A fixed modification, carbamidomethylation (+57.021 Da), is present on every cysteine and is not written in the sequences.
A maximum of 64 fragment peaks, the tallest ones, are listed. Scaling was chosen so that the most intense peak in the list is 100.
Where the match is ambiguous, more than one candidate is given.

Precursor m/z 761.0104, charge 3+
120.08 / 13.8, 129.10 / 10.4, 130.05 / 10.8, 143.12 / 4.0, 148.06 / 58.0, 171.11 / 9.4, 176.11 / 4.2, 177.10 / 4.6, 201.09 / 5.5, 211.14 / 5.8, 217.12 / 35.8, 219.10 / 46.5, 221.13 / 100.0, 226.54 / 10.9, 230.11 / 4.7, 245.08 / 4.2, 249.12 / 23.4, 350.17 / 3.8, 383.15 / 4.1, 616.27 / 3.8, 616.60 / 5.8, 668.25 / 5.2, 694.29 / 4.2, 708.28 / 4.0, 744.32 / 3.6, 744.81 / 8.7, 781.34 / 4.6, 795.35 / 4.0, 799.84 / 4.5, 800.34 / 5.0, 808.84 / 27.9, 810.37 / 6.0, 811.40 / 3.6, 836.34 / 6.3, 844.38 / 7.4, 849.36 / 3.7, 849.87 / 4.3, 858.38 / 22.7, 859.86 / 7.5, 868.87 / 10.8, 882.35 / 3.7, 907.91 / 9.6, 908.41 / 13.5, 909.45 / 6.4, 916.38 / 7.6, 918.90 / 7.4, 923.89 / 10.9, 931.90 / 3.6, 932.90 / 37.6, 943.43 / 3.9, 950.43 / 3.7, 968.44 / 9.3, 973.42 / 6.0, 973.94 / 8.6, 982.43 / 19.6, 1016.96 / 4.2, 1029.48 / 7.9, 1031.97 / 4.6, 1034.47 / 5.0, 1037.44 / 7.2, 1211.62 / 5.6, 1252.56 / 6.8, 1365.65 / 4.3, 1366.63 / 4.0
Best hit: TFTQDDAHIFCREDQVVAE
Match confidence: firm, 99%
Runners-up: none close
Modifications: only the fixed ones
Chemical formula: C97H145N27O35S
Calculated mass: 2280.0117 Da
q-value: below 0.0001
Neutral mass: 2280.009 Da
Peptide ends: one end was not made by the enzyme
Stretches of unproven order: T1-F2, Q4-H8, F10-D14
Peak identities: imm F at 120.08, y1-H2O+ at 130.05, internal VA-CO at 143.12, y1+ at 148.06, internal VA at 171.11, y2-H2O+ at 201.09, y2+ at 219.10, a2+ at 221.13, internal TQ at 230.11, internal ED at 245.08, b2+ at 249.12, b3+ at 350.17, b14-H2O++ at 859.86, b14++ at 868.87, b8+ at 916.38, b15-H2O++ at 923.89, b15++ at 932.90, b16-H2O++ at 973.42, b16++ at 982.43, y17++ at 1016.96, b17++ at 1031.97, y10+ at 1252.56, y11+ at 1365.65

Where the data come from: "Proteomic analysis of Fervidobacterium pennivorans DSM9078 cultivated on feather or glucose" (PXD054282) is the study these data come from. Organism: Fervidobacterium pennivorans DSM 9078. Experimental condition: strain: DSM 9078; genome: CP003260. Digested with trypsin. Mass spectrometer used: Orbitrap Exploris 480.